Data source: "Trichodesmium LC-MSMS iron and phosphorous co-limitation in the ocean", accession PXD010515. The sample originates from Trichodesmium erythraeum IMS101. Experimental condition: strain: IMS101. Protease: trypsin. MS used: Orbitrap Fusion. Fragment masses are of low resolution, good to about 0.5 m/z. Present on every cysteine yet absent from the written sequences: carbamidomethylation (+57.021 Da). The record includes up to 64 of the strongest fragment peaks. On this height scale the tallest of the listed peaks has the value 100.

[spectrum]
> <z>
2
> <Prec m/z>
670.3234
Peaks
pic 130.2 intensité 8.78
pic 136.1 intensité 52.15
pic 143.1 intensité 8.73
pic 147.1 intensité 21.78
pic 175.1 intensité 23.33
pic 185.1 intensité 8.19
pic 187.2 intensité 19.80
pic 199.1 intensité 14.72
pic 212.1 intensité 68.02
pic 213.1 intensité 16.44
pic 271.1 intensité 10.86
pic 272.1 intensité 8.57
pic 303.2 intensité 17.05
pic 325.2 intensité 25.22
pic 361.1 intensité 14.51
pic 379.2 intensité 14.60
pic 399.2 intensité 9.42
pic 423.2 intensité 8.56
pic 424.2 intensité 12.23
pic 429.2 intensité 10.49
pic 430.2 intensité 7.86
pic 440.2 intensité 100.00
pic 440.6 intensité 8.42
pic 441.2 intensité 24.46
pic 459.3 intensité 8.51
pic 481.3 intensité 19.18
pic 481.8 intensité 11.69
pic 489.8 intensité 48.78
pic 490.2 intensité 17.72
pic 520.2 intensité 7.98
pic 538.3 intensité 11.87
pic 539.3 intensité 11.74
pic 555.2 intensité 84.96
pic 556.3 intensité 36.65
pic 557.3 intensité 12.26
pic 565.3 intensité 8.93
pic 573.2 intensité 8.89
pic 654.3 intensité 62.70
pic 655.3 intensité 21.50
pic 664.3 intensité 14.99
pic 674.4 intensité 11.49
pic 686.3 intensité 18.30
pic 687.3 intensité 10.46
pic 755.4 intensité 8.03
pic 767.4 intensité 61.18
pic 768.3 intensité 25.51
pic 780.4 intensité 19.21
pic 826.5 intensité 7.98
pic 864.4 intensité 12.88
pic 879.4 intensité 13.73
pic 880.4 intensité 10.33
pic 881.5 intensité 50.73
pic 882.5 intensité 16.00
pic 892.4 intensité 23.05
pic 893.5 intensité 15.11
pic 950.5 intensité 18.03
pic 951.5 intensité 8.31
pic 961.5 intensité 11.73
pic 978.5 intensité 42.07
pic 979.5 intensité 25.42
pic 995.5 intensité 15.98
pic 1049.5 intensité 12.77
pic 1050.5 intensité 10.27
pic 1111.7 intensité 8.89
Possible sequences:
1. [Gln->pyro-Glu]-QSYPNLVDHQR [firm, 99%]
Modifications: cyclisation to pyroglutamate on the N-terminus
Elemental formula: C58H86N18O19
Error: +0.4 ppm
Intensity explained: 54%
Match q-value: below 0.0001
Assignments: 175.1 [y(1) +R] | 303.2 [y(2) +Q] | 440.2 [y(3) +H] | 555.2 [y(4) +D] | 654.3 [y(5) +V] | 767.4 [y(6) +L] | 881.5 [y(7) +N] | 978.5 [y(8) +P] | 489.8 [y(8)^2+] | 199.1 [b(2) +[Gln->pyro-Glu]-QS] | 573.2 [b(5) +YPN] | 686.3 [b(6) +L] | 423.2 [y(3)-17] | 538.3 [y(4)-17] | 864.4 [y(7)-17] | 961.5 [y(8)-17] | 136.1 [imm Y] | 556.3 [y(4) iso1] | 655.3 [y(5) iso1] | 687.3 [b(6) iso1] | 882.5 [y(7) iso1] | 979.5 [y(8) iso1]